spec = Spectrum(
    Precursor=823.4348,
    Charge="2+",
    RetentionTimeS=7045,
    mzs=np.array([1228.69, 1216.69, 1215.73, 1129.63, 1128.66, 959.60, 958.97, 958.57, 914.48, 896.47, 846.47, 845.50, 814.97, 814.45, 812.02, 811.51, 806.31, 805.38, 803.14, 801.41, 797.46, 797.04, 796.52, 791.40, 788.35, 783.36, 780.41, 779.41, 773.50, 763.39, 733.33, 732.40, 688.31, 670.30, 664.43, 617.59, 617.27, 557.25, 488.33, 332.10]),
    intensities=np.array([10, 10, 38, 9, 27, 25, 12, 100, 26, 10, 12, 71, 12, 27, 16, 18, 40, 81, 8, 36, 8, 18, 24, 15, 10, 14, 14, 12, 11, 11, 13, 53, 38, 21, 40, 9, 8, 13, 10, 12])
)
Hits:
1) TDDVSGIILDESLLR - 99%
Formula: C70H120N18O27
Calculated mass: 1644.8570 Da
Precursor error: -1.2 ppm
Matched intensity: 58%
Backbone bonds with an ion: 8 of 14
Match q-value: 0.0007
Peak annotations:
488.33  y4
617.27  y5
732.40  y6
845.50  y7
958.57  y8
1128.66  y10
1215.73  y11
332.10  b3
688.31  b7
801.41  b8
914.48  b9
557.25  b6-H2O
670.30  b7-H2O
783.36  b8-H2O
896.47  b9-H2O
814.45  parent-H2O++
733.33  y6 13C
846.47  y7 13C
1129.63  y10 13C
1216.69  y11 13C

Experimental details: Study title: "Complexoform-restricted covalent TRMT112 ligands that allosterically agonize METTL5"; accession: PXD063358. The material is from Homo sapiens. The sample: strain: Ramos; material: cells; extract: streptavidin enrichment of probe-labelled proteins (protein-directed ABPP); method: TMT multiplex, MS3, Orbitrap; multiplexed conditions: DMSO or competitors FWG-1A, FWG-1B, FWG-2A, FWG-2B (50 µM, 3 h) followed by alkyne probes FWG-3A, FWG-3B, FWG-4A, FWG-4B (10 µM, 1 h); fraction: 03. Digest: trypsin. Peptides were fragmented with CID. MS2 resolution: low (0.5 m/z tolerance).